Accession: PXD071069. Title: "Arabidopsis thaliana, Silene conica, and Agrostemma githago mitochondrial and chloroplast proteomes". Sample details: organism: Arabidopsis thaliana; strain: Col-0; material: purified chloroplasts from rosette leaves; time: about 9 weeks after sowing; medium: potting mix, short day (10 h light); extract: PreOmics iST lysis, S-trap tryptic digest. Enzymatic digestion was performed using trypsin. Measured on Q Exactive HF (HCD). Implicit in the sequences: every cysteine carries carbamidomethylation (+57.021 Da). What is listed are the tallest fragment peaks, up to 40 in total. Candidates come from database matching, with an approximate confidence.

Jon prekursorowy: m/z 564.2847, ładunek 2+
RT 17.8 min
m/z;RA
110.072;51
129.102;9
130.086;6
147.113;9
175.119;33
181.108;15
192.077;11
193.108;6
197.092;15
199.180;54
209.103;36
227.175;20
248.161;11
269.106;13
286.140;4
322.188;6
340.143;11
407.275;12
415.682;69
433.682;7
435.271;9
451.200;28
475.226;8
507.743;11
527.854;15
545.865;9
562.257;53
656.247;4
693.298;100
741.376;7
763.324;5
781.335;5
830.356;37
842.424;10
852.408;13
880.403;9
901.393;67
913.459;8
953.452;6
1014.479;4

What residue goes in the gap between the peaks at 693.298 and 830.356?
Peak-to-peak difference 137.058; matches histidine (H), residue mass 137.059.

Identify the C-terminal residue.
Arginine [R].

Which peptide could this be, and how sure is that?
#1 IIAHMSANDR, 99%

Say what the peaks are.
* 693.298 = y6
* 415.682 = y7^2+
* 901.393 = y8
* 199.180 = a2
* 562.257 = y5
* 110.072 = H immonium
* 830.356 = y7
* 209.103 = int(AH)
* 175.119 = y1
* 451.200 = y8^2+
* 227.175 = b2
* 181.108 = int(AH-CO)
* 269.106 = int(HM)
* 407.275 = a4
* 507.743 = y9^2+
* 340.143 = int(AHM)
* 435.271 = b4
* 475.226 = y4
* 322.188 = int(IAH)
* 953.452 = b9
* 1014.479 = y9

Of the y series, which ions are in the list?
y1, y4, y5, y6, y7, y8 and y9.

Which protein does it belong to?
Glucose-6-phosphate isomerase 1, chloroplastic (PGI1, Q8H103, Arabidopsis thaliana), residues 576 to 585 (shared; other genes: 2).